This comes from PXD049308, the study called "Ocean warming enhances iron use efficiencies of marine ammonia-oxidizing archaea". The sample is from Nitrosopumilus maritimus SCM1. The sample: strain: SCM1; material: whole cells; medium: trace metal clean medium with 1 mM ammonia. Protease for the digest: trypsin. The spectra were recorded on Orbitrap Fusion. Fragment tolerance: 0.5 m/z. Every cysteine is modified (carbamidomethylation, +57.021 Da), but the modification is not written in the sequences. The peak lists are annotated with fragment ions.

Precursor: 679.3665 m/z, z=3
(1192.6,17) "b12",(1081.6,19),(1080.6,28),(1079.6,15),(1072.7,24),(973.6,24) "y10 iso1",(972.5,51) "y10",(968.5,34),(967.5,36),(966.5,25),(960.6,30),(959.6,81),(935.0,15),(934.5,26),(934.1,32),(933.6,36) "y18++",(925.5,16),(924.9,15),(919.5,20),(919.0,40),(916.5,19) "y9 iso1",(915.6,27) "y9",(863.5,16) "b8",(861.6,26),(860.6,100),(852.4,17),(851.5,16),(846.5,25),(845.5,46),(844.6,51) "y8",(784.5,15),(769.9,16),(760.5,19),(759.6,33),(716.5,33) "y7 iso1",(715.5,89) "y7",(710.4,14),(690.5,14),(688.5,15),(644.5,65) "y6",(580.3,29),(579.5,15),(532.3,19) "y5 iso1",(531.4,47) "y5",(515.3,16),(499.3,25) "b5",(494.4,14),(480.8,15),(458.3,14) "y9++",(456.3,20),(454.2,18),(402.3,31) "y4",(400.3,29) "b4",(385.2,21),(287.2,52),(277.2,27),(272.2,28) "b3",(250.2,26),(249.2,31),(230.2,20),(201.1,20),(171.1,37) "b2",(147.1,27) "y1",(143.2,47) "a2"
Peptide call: GLTQVHLNNSGAEAIEAAIK
Match probability: 99%
Alternatives: none
Mods: none
Mass error: +3.9 ppm
Explained intensity: 39%
Source protein: Putative [LysW]-aminoadipate semialdehyde/glutamate semialdehyde transaminase (lysJ, A9A1K8)
Organism: Nitrosopumilus maritimus
Order taken from the database: G1-L2, H6-N8, N9-S10, A17-I19